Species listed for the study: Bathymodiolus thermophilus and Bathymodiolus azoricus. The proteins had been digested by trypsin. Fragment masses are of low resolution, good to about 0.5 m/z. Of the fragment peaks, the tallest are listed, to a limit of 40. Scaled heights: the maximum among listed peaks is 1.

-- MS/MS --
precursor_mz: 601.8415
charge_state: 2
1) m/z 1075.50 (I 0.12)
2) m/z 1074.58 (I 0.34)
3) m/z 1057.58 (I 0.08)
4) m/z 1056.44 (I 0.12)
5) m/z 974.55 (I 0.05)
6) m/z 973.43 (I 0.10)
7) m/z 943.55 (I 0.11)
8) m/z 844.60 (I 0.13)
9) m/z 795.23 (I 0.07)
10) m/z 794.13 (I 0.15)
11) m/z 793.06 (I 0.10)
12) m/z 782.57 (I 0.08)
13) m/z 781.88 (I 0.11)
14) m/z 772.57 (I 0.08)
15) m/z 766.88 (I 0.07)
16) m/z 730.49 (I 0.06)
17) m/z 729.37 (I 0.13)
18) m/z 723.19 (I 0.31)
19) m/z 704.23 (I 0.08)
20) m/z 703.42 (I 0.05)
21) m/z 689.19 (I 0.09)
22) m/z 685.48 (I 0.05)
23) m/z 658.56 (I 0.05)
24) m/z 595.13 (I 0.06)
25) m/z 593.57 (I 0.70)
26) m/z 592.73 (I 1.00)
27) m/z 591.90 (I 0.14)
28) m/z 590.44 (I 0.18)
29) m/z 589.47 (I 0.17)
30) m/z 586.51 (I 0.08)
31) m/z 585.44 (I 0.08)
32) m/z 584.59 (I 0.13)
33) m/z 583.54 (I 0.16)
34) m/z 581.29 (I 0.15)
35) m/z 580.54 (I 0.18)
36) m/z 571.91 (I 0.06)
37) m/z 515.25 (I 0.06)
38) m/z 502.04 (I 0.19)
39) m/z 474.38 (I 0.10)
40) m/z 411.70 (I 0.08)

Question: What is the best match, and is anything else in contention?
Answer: KTEDAWLVLK [near certain, 99%]

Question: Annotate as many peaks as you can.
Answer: 592.73 -> prec-H2O 2+ | 1074.58 -> y9 | 729.37 -> y6 | 844.60 -> y7 | 1075.50 -> y9 isotope | 943.55 -> b8 | 973.43 -> y8 | 474.38 -> b4 | 730.49 -> y6 isotope | 703.42 -> a6 | 974.55 -> y8 isotope | 658.56 -> y5

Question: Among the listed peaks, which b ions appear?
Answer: b4 and b8.

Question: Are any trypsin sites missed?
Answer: Missed cleavages: 1; C-terminal to K1.

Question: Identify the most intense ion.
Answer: That peak, m/z 592.73, is prec-H2O 2+: the whole peptide after loss of water.

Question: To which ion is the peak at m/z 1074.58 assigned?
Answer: Assignment for m/z 1074.58: y9, i.e. the last 9 residues (TEDAWLVLK), charge 1+.